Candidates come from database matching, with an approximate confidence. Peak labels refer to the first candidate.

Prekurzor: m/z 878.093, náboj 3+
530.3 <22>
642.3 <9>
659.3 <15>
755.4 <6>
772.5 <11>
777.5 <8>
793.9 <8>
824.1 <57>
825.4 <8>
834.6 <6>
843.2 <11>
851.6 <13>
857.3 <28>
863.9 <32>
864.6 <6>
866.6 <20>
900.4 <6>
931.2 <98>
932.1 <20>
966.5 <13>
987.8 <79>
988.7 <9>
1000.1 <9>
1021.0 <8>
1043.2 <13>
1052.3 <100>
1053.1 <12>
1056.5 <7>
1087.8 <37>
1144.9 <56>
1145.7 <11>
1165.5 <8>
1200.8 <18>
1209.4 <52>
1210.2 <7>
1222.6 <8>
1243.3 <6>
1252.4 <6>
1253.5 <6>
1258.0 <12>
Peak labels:
| m/z | ion |
|---|---|
| 530.3 | b(5) |
| 642.3 | b(6)-NH3 or b(12)²⁺ |
| 659.3 | b(6) |
| 755.4 | b(7)-NH3 |
| 772.5 | b(7) |
| 824.1 | y(14)²⁺ |
| 864.6 | y(15)-H2O²⁺ |
| 931.2 | y(16)²⁺ |
| 987.8 | y(17)²⁺ |
| 1052.3 | y(18)²⁺ |
| 1087.8 | y(19)²⁺ |
| 1144.9 | y(20)²⁺ |
| 1209.4 | y(21)²⁺ |
Candidates, best first:
1. (+57.02)-ASENAEIDVPQAMVDTELDRMLK - doubtful
Measured neutral mass: 2631.257 Da

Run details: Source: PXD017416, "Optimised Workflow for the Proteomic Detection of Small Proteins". The biological source of the sample is Bacillus subtilis subsp. subtilis str. 168. Conditions of this sample: strain: 168 trp+; material: cells; extract: Lys-C digest; method: LTQ Orbitrap Elite, CID. Fragmentation method: CID. Fragment tolerance: 0.5 m/z.